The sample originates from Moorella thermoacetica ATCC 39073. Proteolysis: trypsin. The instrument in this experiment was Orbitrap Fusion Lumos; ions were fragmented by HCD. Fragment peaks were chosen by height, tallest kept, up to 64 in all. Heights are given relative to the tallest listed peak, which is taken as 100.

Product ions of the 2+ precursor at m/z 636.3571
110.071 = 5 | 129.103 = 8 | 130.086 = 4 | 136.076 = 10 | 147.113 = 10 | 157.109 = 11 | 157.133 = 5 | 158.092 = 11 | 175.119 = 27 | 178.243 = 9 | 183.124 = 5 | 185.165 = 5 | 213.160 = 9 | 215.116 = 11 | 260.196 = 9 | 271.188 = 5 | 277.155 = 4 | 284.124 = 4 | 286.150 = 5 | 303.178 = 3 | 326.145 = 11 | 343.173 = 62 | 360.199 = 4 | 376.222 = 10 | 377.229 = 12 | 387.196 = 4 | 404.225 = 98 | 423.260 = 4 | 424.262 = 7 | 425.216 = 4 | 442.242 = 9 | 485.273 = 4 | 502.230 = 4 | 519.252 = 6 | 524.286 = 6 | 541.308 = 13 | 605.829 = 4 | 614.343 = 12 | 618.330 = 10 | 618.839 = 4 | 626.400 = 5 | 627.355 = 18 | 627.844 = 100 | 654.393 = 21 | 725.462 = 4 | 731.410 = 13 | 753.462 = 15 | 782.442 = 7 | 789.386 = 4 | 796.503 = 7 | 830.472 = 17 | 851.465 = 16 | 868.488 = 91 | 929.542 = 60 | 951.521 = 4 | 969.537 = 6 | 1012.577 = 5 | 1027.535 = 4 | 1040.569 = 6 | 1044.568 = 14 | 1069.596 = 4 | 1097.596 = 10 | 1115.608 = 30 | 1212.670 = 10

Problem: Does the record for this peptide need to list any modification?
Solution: None to report.

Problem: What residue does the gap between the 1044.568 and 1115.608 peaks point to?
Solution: A difference of 71.040 is observed; it matches alanine (A), residue mass 71.037.

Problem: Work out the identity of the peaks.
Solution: 157.109: y1-H2O, 158.092: y1-NH3, 175.119: y1, 185.165: internal VL-CO, 213.160: internal VL, 215.116: y2-NH3, 286.150: y3-NH3, 303.178: y3, 326.145: b3-NH3, 343.173: b3, 387.196: y4-NH3, 404.225: y4, 425.216: b4-NH3, 442.242: b4, 485.273: b9(2+), 502.230: y5-NH3, 519.252: y5, 524.286: b5-NH3, 541.308: b5, 626.400: a6, 627.355: parent-H2O(2+), 627.844: parent-NH3(2+), 654.393: b6, 725.462: a7, 731.410: y7, 753.462: b7, 830.472: y8, 851.465: b8-NH3, 868.488: b8, 929.542: y9, 951.521: b9-H2O, 969.537: b9, 1012.577: a10, 1027.535: y10-NH3, 1040.569: b10, 1044.568: y10, 1069.596: a11, 1097.596: b11, 1115.608: y11

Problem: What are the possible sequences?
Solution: RADVVLVDTAGR
Chance of being right: 0.99

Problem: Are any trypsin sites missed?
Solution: Missed cleavages: 1; C-terminal to R1.

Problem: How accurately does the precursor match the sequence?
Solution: Calc. m/z 636.3570, error +0.2 ppm.

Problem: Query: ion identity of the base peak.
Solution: m/z 627.844 is labelled parent-NH3(2+), which refers to the whole peptide after loss of ammonia.

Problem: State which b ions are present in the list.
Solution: b3, b4, b5, b6, b7, b8, b9, b10 and b11.